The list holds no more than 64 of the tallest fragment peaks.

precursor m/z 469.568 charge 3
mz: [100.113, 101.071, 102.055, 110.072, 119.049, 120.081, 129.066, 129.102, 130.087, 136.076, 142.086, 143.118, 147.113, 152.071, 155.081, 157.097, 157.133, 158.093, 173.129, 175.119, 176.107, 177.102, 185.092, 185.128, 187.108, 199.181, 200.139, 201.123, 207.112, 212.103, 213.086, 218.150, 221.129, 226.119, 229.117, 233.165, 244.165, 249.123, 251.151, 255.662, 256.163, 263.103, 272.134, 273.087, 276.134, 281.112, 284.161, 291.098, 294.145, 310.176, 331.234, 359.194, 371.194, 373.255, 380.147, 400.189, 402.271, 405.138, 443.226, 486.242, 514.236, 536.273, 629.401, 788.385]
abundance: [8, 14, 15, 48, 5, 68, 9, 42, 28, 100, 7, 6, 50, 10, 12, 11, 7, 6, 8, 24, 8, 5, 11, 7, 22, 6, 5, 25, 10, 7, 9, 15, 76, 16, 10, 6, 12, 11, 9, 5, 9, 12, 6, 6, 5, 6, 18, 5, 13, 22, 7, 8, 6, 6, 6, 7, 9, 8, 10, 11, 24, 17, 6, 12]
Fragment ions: imm. E (102.055), imm. F (120.081), y1-H2O (129.102), y1-NH3 (130.087), imm. Y (136.076), y1 (147.113), a2 (221.129), b2 (249.123), y2 (310.176), internal SPK(cm) (371.194), internal SEY (380.147), y8++ (536.273), y6 (788.385)
First choice: TFSPK(cm)SEYVYK [75%]; alternatively another sequence or form [25%]

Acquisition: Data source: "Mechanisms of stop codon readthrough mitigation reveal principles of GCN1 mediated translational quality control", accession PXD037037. Species in the dataset: Caenorhabditis elegans and Homo sapiens. Cleaved with trypsin. Acquired on Q Exactive HF with HCD.